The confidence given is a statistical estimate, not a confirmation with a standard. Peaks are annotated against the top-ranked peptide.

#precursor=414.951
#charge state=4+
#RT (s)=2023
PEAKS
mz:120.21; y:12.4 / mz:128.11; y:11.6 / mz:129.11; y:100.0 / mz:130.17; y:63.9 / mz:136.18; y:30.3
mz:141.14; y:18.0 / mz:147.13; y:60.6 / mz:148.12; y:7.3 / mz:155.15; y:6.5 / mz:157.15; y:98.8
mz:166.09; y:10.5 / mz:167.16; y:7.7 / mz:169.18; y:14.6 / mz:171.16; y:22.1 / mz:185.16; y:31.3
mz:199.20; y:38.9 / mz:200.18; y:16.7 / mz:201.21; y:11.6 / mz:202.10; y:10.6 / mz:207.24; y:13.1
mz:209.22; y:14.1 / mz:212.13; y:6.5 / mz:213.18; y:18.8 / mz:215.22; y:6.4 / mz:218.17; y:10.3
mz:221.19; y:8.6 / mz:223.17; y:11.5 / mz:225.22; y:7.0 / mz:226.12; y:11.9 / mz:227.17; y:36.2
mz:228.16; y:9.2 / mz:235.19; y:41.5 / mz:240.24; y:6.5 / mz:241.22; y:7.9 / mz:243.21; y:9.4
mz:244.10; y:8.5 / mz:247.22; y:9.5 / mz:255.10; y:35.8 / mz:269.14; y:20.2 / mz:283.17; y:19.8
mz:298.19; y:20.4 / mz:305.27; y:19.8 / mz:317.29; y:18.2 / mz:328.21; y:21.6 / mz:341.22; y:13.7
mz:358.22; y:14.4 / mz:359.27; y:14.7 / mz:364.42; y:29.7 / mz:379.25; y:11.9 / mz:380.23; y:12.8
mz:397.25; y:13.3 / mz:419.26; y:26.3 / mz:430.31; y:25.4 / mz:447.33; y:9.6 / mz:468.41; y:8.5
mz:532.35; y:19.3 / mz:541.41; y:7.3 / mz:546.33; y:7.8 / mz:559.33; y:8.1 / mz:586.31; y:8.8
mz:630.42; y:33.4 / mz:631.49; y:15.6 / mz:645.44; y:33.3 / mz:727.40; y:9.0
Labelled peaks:
* 147.13 = y(1)+ +K
* 586.31 = y(4)+ +FYE
* 468.41 = y(7)++ +DPH
* 397.25 = b(3)+ +KMH
* 199.20 = b(3)++
* 419.26 = b(7)++
* 129.11 = y(1)-H2O+
* 379.25 = b(3)-H2O+
* 120.21 = Imm-F
* 136.18 = Imm-Y
Putative peptide: KMHIPDDPHFYEK
Reliability: 90%
Modified residues: none
Bonds covered: 5 of 12
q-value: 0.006
Precursor neutral mass: 1655.775 Da
Order taken from the database: K1-H3, I4-D6, P8-H9, F10-E12

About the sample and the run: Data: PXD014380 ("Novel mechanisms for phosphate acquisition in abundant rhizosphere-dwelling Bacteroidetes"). This one is from Flavobacterium sp. 316. The proteins had been digested by trypsin. MS instrument: Orbitrap Fusion ETD. Fragment tolerance: 0.5 m/z.